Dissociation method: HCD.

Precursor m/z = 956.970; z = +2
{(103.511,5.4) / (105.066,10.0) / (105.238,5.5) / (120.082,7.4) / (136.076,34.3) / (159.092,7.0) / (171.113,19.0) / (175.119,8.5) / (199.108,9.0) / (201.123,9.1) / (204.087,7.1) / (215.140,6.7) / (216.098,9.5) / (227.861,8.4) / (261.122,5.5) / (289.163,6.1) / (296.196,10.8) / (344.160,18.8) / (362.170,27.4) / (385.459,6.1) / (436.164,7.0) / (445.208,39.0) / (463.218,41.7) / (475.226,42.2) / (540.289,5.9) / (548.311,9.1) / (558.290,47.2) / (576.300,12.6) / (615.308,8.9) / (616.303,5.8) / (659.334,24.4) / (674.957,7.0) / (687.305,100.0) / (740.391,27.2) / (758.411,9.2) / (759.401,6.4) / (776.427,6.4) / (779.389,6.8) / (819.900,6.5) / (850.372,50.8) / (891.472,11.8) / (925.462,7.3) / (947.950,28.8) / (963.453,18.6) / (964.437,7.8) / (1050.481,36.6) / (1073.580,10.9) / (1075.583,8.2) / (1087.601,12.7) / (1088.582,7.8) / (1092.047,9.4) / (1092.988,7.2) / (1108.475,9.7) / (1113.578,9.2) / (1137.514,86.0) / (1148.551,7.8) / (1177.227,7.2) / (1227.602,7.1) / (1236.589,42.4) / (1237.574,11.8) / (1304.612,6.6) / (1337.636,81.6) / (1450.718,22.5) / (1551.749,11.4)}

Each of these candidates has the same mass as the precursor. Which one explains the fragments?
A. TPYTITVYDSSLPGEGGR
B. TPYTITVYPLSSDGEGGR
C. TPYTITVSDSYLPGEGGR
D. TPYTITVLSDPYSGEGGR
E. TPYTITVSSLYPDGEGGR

TPYTITVSSLYPDGEGGR, labeled E. Matched b and y ions: 13 for A, 13 for B, 14 for C, 13 for D and 17 for E.

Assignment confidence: firm
Ion assignments:
- y7, 687.305
- y11, 1137.514
- y13, 1337.636
- y8, 850.372
- b5-H2O, 558.290
- y12, 1236.589
- y5, 475.226
- b4, 463.218
- b4-H2O, 445.208
- y10, 1050.481
- immonium Y, 136.076
- precursor-H2O 2+, 947.950
- b3, 362.170
- b6-H2O, 659.334
- y14, 1450.718
- a2, 171.113
- b3-H2O, 344.160
- y9, 963.453
- b5, 576.300
- y15, 1551.749
- b7-H2O, 758.411
- a5, 548.311
- int(TV), 201.123
- b2, 199.108
- y1, 175.119
- int(TI), 215.140
- b7, 776.427
- y3, 289.163
- int(PY), 261.122